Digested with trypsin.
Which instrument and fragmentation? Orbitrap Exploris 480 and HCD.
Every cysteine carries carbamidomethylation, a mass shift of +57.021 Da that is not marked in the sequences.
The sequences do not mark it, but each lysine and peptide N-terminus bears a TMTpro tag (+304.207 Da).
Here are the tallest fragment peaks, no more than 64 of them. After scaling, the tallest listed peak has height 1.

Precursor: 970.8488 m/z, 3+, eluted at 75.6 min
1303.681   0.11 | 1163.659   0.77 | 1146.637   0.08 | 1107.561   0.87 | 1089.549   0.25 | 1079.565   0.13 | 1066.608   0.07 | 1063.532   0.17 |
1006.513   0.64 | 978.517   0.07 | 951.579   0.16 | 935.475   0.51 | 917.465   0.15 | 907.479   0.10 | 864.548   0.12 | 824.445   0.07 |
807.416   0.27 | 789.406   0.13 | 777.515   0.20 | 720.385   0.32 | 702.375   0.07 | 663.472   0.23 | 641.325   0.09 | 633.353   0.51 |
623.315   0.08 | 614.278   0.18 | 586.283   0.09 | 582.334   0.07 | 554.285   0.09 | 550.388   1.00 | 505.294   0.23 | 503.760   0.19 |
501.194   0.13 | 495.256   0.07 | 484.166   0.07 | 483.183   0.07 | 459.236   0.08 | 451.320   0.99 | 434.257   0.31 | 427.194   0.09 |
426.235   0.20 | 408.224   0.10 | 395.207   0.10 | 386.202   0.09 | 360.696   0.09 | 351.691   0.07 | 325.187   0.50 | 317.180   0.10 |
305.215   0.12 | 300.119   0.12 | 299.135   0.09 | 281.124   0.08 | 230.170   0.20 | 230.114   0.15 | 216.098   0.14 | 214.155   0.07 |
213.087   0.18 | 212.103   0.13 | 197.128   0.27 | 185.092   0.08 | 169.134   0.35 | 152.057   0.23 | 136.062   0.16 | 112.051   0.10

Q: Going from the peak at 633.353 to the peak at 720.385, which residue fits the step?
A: Difference 87.032, in line with serine (S) (residue mass 87.032).

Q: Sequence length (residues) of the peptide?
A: Number of residues: 22.

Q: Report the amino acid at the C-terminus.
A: Lysine (K)

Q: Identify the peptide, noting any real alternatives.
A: EAQSSQATPVQTSQPDSSNIVK
Confidence: 99%

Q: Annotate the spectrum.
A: internal PV-CO (169.134); internal PD-CO (185.092); internal PV (197.128); internal QT-H2O (212.103); internal PD (213.087); internal QS (216.098); internal QT (230.114); internal PDS (300.119); whole tag (305.215); internal PVQ (325.187); internal TPVQ (426.235); b1 (434.257); y1 (451.320); internal PDSSN (501.194); b2 (505.294); y2 (550.388); y8++ (582.334); internal PDSSNI (614.278); b3 (633.353); internal PVQTSQ (641.325); y3 (663.472); b4-H2O (702.375); b4 (720.385); y4 (777.515); b5-H2O (789.406); b5 (807.416); y5 (864.548); a6 (907.479); b6-H2O (917.465); b6 (935.475); y6 (951.579); a7 (978.517); b7 (1006.513); y7 (1066.608); a8 (1079.565); b8-H2O (1089.549); b8 (1107.561); y8-NH3 (1146.637); y8 (1163.659); b10 (1303.681)

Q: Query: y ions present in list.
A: y1, y2, y3, y4, y5, y6, y7 and y8.

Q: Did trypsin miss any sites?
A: It has none.